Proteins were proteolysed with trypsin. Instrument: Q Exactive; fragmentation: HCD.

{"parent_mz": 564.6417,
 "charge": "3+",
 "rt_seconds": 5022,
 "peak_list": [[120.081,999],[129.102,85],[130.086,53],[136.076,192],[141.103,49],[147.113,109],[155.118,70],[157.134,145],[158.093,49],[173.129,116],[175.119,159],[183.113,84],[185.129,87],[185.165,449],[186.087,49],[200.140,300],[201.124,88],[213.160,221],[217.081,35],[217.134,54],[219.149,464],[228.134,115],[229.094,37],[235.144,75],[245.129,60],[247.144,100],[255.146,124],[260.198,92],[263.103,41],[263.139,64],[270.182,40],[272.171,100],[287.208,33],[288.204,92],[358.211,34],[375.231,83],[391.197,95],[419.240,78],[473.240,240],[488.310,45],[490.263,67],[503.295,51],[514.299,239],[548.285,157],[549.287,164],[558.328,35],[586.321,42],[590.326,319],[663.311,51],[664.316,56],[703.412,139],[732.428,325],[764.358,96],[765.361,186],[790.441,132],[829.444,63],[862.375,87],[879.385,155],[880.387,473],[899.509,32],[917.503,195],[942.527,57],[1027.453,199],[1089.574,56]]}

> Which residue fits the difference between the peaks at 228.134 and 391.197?
The peaks are 163.063 apart, matching tyrosine (Y) with residue mass 163.063.

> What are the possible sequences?
NIYVIGGNASISQSIR
ID confidence: 0.99
Competing matches: none

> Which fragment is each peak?
136.076 Imm-Y | 158.093 y1-NH3 | 175.119 y1 | 200.140 a2 | 228.134 b2 | 229.094 internal-GGN | 270.182 internal-VIG | 288.204 y2 | 358.211 y3-NH3 | 375.231 y3 | 391.197 b3 | 473.240 b4-NH3 | 490.263 b4 | 503.295 y4 | 586.321 b5-NH3 | 590.326 y5 | 703.412 y6 | 790.441 y7 | 1089.574 y11

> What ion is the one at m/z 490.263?
The ion b4 gives the peak at m/z 490.263; it corresponds to the first 4 residues (NIYV), charge 1+.

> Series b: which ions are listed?
b2, b3 and b4.

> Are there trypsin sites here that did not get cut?
None.

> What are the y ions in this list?
y1, y2, y3, y4, y5, y6, y7 and y11.